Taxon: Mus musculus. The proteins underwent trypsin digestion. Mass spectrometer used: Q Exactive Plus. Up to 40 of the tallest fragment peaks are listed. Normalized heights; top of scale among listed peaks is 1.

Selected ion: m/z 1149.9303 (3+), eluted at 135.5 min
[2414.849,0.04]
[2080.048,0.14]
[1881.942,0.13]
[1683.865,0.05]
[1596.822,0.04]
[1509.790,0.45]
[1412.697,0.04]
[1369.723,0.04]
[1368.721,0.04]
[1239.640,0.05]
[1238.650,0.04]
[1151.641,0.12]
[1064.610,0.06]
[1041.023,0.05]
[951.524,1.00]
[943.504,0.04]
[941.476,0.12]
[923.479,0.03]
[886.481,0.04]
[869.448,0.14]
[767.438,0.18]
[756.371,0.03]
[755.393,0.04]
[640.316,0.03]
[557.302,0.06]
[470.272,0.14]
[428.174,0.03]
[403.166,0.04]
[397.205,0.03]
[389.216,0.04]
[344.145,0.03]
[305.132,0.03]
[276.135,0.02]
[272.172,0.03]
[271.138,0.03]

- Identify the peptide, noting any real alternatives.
  1. QFIAAQNLGPASGLPTPTSSPSSSSLPSPLSPTPR - confident, 99%

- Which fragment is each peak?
  271.138 int AAQ, 272.172 y2, 276.135 b2, 389.216 b3, 397.205 int PTPT, 470.272 y4, 557.302 y5, 755.393 y15^2, 756.371 b7-NH3, 767.438 y7, 869.448 b8-NH3, 886.481 b8, 941.476 y19^2, 943.504 b9, 951.524 y9, 1064.610 y10, 1151.641 y11, 1238.650 y12, 1368.721 b14, 1369.723 b14 M+1, 1509.790 y15, 1596.822 y16, 1683.865 y17, 1881.942 y19, 2080.048 y21